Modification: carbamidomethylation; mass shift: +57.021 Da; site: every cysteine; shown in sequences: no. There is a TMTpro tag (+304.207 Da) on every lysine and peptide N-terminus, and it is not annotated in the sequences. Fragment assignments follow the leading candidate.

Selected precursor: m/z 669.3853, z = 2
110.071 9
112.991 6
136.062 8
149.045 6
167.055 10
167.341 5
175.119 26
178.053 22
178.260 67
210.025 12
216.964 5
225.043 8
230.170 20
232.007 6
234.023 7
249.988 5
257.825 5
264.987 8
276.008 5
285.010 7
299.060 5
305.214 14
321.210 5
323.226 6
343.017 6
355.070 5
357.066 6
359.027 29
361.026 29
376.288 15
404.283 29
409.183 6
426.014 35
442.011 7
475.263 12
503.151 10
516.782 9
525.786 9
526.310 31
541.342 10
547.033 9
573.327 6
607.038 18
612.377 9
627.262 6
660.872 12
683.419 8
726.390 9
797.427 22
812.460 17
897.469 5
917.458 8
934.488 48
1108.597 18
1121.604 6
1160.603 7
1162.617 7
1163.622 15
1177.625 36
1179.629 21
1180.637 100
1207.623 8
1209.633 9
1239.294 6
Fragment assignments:
immonium H 110.071
y1 175.119
intact tag 305.214
a1 376.288
b1 404.283
internal HAAE 409.183
b6++ 475.263
b7-H2O++ 516.782
b7++ 525.786
y4 526.310
b2 541.342
b8-H2O++ 573.327
b3 612.377
p-NH3++ 660.872
b4 683.419
y6 726.390
y7 797.427
b5 812.460
y8-NH3 917.458
y8 934.488
Peptide: VHAAEHTLR
Estimated confidence: very high
Elemental formula: C52[13C]7H97N17[15N]2O16; Theoretical neutral mass: 1336.7536 Da; Matched intensity: 33%; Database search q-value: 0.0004; Protein match: Ubiquitin-like modifier-activating enzyme 5 (Uba5, Q8VE47); Residues: 126-134; Species: Mus musculus; Stretches of unproven order: none

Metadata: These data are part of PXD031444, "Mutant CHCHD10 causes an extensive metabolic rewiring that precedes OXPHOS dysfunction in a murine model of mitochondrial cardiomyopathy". The sample under study is from Mus musculus. Sample conditions: material: heart. Proteins were subjected to digestion with trypsin. Measured on Orbitrap Fusion Lumos (HCD).